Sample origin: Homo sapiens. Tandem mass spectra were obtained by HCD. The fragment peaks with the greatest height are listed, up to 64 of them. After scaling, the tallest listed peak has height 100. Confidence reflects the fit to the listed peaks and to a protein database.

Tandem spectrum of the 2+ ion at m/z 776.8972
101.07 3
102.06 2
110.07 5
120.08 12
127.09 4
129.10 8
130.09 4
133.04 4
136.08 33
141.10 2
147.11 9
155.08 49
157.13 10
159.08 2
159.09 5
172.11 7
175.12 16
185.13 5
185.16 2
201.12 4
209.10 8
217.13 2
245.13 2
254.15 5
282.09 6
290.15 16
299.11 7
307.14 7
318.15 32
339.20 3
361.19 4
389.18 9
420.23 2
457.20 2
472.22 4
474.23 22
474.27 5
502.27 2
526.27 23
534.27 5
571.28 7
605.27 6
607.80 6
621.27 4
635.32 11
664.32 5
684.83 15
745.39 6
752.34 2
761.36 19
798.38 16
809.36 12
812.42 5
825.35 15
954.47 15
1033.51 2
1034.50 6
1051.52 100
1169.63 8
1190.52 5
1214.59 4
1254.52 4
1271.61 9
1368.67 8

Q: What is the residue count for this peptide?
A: 14 residues.

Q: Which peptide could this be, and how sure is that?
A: ALPGYPGVYTNLC[Carbamidomethyl]K
Chance of being right: 99%

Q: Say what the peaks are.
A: 1051.52 -> y9; 155.08 -> internal-PG; 136.08 -> Imm-Y; 318.15 -> internal-PGY; 526.27 -> y9^2; 798.38 -> y6; 684.83 -> y12^2; 954.47 -> y8; 635.32 -> y5; 157.13 -> a2; 147.11 -> y1; 1271.61 -> y11; 129.10 -> y1-18; 1368.67 -> y12; 307.14 -> y2; 571.28 -> internal-PGYPGV; 1034.50 -> y9-17; 607.80 -> y10^2; 534.27 -> y4; 185.13 -> b2; 474.27 -> a5; 254.15 -> internal-PGV; 127.09 -> internal-PG-28; 133.04 -> Imm-C(cam); 1214.59 -> y10; 130.09 -> y1-17; 472.22 -> internal-PGYPG; 339.20 -> b4; 502.27 -> b5; 1033.51 -> y9-18; 420.23 -> y3

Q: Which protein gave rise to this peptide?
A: Kallikrein-14 (KLK14, Q9P0G3), residues 242 to 255.